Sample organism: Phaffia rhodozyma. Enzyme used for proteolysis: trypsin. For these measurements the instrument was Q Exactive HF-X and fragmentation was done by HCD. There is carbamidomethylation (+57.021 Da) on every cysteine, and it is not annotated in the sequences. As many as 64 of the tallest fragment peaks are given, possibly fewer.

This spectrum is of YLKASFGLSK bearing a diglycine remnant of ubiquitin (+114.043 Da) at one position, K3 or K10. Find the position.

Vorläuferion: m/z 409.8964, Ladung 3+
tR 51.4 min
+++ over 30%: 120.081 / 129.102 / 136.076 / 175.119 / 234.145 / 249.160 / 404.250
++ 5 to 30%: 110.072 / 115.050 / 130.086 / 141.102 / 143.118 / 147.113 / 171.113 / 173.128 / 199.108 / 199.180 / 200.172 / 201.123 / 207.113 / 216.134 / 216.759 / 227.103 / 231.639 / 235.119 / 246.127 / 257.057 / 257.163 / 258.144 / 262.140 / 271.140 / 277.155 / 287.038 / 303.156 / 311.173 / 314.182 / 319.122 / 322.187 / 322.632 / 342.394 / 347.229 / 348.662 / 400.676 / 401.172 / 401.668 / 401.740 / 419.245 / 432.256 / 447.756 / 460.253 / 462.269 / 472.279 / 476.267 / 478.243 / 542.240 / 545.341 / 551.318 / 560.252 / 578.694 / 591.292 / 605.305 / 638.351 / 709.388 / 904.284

The fragment evidence, y1+ at 147.113, y2+ at 234.145 and y4+ at 404.250, agrees with K3 but not with K10. The site of modification is K3; the peptide is YLK(gg)ASFGLSK.

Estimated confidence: 99%
Peak assignments:
immonium F	120.08
y1-H2O+	129.10
y1-NH3+	130.09
immonium Y	136.08
int GL-CO	143.12
y1+	147.11
int GL	171.11
int LS-CO	173.13
int LS	201.12
y2-H2O+	216.13
y2+	234.15
a2+	249.16
int GLS	258.14
b2+	277.16
int K(gg)A	314.18
y3+	347.23
y4+	404.25
y8++	476.27
y5+	551.32
y6+	638.35
y7+	709.39